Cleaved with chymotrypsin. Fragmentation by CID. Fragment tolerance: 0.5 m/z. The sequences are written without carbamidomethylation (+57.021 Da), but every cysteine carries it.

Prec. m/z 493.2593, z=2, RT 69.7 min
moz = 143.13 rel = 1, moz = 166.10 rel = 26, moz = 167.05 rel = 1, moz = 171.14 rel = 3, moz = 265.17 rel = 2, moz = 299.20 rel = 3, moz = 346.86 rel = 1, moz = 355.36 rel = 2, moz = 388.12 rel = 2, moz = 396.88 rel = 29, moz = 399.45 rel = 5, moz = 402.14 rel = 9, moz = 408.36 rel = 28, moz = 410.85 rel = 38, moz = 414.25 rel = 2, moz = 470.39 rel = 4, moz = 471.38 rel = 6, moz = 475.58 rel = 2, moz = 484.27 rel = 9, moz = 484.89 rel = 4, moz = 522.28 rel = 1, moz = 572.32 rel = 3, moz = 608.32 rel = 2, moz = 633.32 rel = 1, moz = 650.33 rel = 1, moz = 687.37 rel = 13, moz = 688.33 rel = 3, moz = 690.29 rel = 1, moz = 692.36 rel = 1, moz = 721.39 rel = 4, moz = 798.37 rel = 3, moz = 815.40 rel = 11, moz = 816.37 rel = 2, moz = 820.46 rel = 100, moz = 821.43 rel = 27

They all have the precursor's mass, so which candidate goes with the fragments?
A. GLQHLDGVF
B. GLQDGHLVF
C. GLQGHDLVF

Option B.

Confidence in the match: 0.99
Fragment assignments:
143.13,a2
166.10,y1
171.14,b2
265.17,y2
299.20,b3
408.36,y7^2+
410.85,b8^2+
414.25,b4
471.38,b5
484.27,p-H2O^2+
572.32,y5
608.32,b6
687.37,y6
688.33,y6 isotope
721.39,b7
798.37,y7-NH3
815.40,y7
816.37,y7 isotope
820.46,b8
821.43,b8 isotope